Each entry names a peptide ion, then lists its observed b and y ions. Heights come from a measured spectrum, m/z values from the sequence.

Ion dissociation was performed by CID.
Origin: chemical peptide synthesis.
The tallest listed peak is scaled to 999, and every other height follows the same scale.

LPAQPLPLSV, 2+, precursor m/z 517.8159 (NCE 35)
205.118	420	y_2
211.144	79	b_2
318.202	23	y_3
410.240	216	b_4
415.255	772	y_4
620.377	818	b_6
625.392	182	y_6
717.429	34	b_7
824.488	23	y_8
830.513	999	b_8
917.545	647	b_9

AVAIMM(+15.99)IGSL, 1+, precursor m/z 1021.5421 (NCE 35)
355.234	50	b_4
486.274	100	b_5
536.275	220	y_5
633.310	679	b_6
667.315	220	y_6
746.394	999	b_7
780.399	130	y_7
803.415	380	b_8
851.437	180	y_8
890.447	699	b_9

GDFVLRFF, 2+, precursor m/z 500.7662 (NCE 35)
166.086	200	y_1
173.056	20	b_2
313.155	440	y_2
320.124	220	b_3
414.742	400	y_6++
418.227	230	b_7++
419.193	500	b_4
469.256	420	y_3
472.255	140	y_7++
532.277	210	b_5
582.340	999	y_4
681.408	310	y_5
688.378	450	b_6
828.477	60	y_6
835.446	320	b_7

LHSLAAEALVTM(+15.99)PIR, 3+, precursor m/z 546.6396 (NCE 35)
175.119	50	y_1
251.150	30	b_2
288.203	10	y_2
317.173	100	y_5++
338.182	10	b_3
361.695	20	b_7++
366.707	140	y_6++
385.256	400	y_3
397.214	160	b_8++
423.249	60	y_7++
451.266	20	b_4
453.756	340	b_9++
458.768	40	y_8++
503.290	999	b_10++
522.303	40	b_5
523.289	40	y_9++
532.291	340	y_4
553.814	80	b_11++
558.808	10	y_10++
593.341	20	b_6
594.326	20	y_11++
627.332	579	b_12++
633.339	669	y_5
650.868	30	y_12++
675.858	20	b_13++
694.384	40	y_13++
722.383	60	b_7
732.407	799	y_6
762.914	30	y_14++
793.420	150	b_8
845.491	50	y_7
906.504	160	b_9
1005.573	60	b_10

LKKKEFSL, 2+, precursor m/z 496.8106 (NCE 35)
219.134	80	y_2
242.186	200	b_2
366.202	40	y_3
370.281	30	b_3
376.221	20	y_6++
387.747	80	b_6++
431.263	500	b_7++
440.269	779	y_7++
623.340	220	y_5
627.419	50	b_5
751.435	999	y_6
774.487	100	b_6
861.519	30	b_7
879.530	70	y_7

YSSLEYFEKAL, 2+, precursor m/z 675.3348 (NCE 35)
203.139	75	y_2
251.103	100	b_2
331.234	162	y_3
338.135	25	b_3
450.229	12	y_7++
451.219	37	b_4
460.277	175	y_4
550.287	50	y_9++
574.269	162	b_9++
580.261	225	b_5
593.803	25	y_10++
607.345	375	y_5
609.787	999	b_10++
743.325	237	b_6
770.408	637	y_6
890.393	137	b_7
899.451	425	y_7
1012.535	112	y_8
1019.436	350	b_8
1099.567	375	y_9
1147.531	475	b_9
1186.599	62	y_10
1218.568	350	b_10

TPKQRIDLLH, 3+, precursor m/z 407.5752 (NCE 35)
156.077	450	y_1
199.108	80	b_2
269.161	20	y_2
306.185	40	b_5++
327.203	40	b_3
362.727	40	b_6++
382.245	100	y_3
383.732	50	y_6++
420.240	180	b_7++
447.761	250	y_7++
455.261	50	b_4
476.782	240	b_8++
497.272	220	y_4
511.809	999	y_8++
533.324	709	b_9++
560.335	220	y_9++
610.356	20	y_5
611.362	30	b_5
952.557	10	b_8

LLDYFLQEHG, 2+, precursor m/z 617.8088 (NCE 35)
213.098	24	y_2
227.175	219	b_2
342.141	341	y_3
447.211	219	y_7++
470.199	292	y_4
504.725	24	y_8++
505.266	146	b_4
561.267	49	y_9++
580.293	146	b_9++
583.283	414	y_5
652.334	195	b_5
730.352	463	y_6
765.418	219	b_6
893.415	366	y_7
1008.442	999	y_8
1121.526	24	y_9

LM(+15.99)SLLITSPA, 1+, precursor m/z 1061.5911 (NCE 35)
348.159	12	b_3
461.243	24	b_4
488.271	24	y_5
574.327	84	b_5
601.356	24	y_6
687.411	217	b_6
788.459	180	b_7
801.472	24	y_8
875.491	999	b_8
948.507	24	y_9
972.543	205	b_9

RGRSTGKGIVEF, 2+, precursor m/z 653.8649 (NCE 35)
370.231	39	b_3
372.217	78	b_7++
375.213	26	y_7++
394.197	13	y_3
400.728	39	b_8++
457.263	91	b_4
506.804	104	b_10++
507.281	78	y_4
558.311	39	b_5
564.303	13	y_5
571.325	999	b_11++
575.814	52	y_11++
615.332	78	b_6
692.398	39	y_6
743.427	26	b_7
749.419	26	y_7
850.467	39	y_8
913.533	13	b_9
937.499	13	y_9
1141.644	13	b_11
1150.621	26	y_11

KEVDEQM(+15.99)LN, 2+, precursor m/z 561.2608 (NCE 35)
246.145	107	y_2
258.145	24	b_2
357.213	226	b_3
365.174	24	b_6++
393.180	155	y_3
438.692	226	b_7++
472.240	238	b_4
495.234	321	b_8++
521.239	309	y_4
601.283	238	b_5
650.281	71	y_5
729.341	999	b_6
765.308	214	y_6
864.377	48	y_7
876.377	428	b_7
989.461	761	b_8
993.419	24	y_8

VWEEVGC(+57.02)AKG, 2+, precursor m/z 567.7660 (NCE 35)
204.134	30	y_2
246.615	10	y_5++
275.171	40	y_3
286.155	420	b_2
296.150	10	y_6++
360.671	30	y_7++
415.198	190	b_3
425.192	40	y_8++
435.202	140	y_4
492.223	539	y_5
518.232	160	y_9++
530.250	549	b_9++
544.240	260	b_4
591.292	220	y_6
643.309	340	b_5
700.330	80	b_6
720.334	340	y_7
849.377	999	y_8
860.361	30	b_7
931.398	190	b_8
1035.456	40	y_9